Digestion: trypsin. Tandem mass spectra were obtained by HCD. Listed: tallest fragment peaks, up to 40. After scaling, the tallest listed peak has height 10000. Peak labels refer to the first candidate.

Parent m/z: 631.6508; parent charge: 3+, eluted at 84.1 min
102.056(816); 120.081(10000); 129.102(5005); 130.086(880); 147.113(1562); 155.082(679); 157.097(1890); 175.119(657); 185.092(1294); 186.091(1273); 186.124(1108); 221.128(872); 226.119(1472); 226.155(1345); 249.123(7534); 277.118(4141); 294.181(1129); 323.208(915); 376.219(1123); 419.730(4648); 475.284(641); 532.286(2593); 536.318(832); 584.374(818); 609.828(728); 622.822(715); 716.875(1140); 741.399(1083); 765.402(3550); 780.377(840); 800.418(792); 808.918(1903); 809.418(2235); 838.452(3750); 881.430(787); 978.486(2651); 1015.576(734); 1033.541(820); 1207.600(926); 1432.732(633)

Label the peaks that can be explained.
  147.11 y1+
  294.18 y2+
  536.32 y4+
  881.43 y7+
  978.49 y8+
  1207.60 y10+
  1432.73 y12+
  716.88 y12++
  765.40 y13++
  808.92 y14++
  277.12 b2+
  129.10 y1-H2O+
  130.09 y1-NH3+
  249.12 a2+
  157.10 int(SP-CO)
  185.09 int(SP)
  226.12 int(QP)
  226.16 int(PK)
  323.21 int(PPK)
  102.06 imm. E
  120.08 imm. F
  809.42 y14++ M+1

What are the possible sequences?
FESPPKTQPTEDNKFK
Confidence: secure

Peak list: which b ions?
b2.

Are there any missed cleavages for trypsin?
2 skipped, after K6 and K14.

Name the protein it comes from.
DNA (cytosine-5)-methyltransferase 1 (DNMT1, P26358), residues 876 to 891.

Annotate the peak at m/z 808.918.
m/z 808.918 represents y14++, namely the last 14 residues (SPPKTQPTEDNKFK), charge 2+.